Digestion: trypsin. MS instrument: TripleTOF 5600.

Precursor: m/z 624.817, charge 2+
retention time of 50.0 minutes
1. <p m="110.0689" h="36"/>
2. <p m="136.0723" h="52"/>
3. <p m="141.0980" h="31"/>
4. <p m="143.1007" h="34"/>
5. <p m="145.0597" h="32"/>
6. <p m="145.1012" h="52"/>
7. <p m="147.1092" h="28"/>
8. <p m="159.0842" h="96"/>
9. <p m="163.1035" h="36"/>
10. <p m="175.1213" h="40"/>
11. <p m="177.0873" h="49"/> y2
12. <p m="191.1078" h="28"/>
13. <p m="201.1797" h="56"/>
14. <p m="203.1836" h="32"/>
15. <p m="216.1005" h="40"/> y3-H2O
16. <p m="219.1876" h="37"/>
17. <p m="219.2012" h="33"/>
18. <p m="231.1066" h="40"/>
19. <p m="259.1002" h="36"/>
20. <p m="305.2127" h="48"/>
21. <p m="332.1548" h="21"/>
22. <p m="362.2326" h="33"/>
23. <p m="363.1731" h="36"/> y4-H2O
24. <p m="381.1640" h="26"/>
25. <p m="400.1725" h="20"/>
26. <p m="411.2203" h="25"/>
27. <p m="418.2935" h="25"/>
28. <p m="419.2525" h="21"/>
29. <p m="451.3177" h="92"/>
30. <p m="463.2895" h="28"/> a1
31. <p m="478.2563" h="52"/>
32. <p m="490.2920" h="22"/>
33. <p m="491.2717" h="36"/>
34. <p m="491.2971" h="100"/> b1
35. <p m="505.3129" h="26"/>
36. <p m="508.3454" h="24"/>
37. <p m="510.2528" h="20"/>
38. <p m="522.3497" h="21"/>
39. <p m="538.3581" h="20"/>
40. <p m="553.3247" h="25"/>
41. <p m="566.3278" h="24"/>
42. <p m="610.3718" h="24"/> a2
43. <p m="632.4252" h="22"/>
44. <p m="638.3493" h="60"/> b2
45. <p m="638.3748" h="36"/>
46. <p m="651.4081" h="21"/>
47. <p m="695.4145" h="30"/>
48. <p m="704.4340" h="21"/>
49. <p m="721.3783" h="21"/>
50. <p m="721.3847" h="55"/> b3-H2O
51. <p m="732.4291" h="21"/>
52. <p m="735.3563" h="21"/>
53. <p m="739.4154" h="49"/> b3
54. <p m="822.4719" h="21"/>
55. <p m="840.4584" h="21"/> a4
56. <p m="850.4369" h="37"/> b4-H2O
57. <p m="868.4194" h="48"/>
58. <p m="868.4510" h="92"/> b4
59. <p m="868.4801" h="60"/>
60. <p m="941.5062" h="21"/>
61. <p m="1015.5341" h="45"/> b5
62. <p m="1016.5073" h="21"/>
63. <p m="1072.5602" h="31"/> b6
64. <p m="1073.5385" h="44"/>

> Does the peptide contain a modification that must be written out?
Yes, this peptide carries an iTRAQ 8-plex tag on the N-terminus.

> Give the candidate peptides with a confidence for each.
[+304.2054]-WFTEFGSA
Estimated confidence: 0.99
Alternatives: none

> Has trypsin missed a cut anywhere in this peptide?
No missed sites.

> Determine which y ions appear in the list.
y2.